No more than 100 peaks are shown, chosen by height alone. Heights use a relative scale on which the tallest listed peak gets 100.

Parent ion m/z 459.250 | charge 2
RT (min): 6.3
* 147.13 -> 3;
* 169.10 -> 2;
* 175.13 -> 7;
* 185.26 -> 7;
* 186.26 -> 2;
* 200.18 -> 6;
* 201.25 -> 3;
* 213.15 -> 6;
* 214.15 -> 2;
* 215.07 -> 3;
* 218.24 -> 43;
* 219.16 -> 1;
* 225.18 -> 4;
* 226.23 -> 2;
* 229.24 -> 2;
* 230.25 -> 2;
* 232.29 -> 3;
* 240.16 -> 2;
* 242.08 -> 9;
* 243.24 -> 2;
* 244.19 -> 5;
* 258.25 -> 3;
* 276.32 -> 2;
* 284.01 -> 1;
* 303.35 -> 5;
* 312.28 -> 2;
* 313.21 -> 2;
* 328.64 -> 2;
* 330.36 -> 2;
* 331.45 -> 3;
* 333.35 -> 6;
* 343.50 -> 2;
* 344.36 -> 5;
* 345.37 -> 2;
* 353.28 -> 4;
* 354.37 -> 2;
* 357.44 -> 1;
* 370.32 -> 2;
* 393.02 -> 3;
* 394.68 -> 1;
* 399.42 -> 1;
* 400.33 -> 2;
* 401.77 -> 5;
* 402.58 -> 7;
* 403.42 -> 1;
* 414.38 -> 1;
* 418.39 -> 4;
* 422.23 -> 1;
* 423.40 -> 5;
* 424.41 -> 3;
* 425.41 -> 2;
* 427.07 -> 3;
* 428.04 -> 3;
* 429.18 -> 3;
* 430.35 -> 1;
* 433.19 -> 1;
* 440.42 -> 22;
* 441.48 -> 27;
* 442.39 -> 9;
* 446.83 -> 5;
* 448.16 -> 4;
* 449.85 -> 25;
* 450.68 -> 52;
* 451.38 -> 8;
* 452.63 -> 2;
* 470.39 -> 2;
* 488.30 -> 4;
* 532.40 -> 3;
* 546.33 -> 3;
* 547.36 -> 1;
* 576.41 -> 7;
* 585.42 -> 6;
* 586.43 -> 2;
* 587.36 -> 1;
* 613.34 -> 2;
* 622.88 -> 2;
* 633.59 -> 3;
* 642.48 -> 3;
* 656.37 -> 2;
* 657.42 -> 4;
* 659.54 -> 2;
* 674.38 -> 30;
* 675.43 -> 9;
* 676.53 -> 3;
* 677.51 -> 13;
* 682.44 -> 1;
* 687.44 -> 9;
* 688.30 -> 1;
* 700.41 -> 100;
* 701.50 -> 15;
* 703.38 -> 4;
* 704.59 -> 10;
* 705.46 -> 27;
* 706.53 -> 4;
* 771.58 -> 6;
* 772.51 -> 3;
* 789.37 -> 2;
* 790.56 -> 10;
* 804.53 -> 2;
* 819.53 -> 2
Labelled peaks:
147.13 y1 +K
218.24 y2 +A
333.35 y3 +D
576.41 y5 +KD
705.46 y6 +E
804.53 y7 +V
213.15 b2 +LV
585.42 b5 +EKD
700.41 b6 +D
771.58 b7 +A
687.44 y6-18
185.26 a2
450.68 prec-18^2
586.43 b5 13C
688.30 y6-18 13C
701.50 b6 13C
706.53 y6 13C
772.51 b7 13C
First choice: LVEKDDAK
How sure: 0.99
Other contenders: nothing close
Modifications: none
Calculated monoisotopic mass: 916.4866 Da
Matched intensity: 45%
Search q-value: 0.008
Stretches of unproven order: K4-D5

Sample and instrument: Source species: Magallana gigas. Experimental condition: material: gill mitochondria. Enzymatic digestion was performed using trypsin. Dissociation method: CID. Fragment tolerance: 0.5 m/z.